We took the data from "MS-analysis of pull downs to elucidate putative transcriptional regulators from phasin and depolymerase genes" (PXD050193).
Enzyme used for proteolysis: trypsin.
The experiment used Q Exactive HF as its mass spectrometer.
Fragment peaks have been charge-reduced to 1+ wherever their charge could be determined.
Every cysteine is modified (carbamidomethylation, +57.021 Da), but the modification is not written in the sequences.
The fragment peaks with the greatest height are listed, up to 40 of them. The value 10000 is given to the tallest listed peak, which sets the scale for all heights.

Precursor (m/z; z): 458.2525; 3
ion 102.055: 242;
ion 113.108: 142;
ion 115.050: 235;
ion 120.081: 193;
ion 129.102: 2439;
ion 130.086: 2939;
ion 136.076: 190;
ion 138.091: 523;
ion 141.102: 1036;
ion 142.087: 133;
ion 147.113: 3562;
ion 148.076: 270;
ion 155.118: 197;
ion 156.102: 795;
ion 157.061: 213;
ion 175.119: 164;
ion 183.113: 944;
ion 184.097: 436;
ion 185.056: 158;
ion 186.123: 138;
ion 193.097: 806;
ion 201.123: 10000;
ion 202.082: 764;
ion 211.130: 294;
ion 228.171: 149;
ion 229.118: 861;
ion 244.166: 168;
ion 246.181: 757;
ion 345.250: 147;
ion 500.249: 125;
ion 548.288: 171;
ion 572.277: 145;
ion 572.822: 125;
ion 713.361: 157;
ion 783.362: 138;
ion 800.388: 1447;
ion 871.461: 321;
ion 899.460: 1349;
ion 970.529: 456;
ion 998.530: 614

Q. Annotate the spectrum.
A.
147.11 y1 +K
246.18 y2 +V
345.25 y3 +V
572.82 y10^2
229.12 b2 +DL
800.39 b7
899.46 b8 +V
129.10 y1-18
130.09 y1-17
228.17 y2-18
783.36 b7-17
201.12 a2
871.46 a8
202.08 internal SN
500.25 internal DRVE
102.06 imm. E

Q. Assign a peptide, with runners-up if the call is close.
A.
- DLSNVDRVEVVK 98%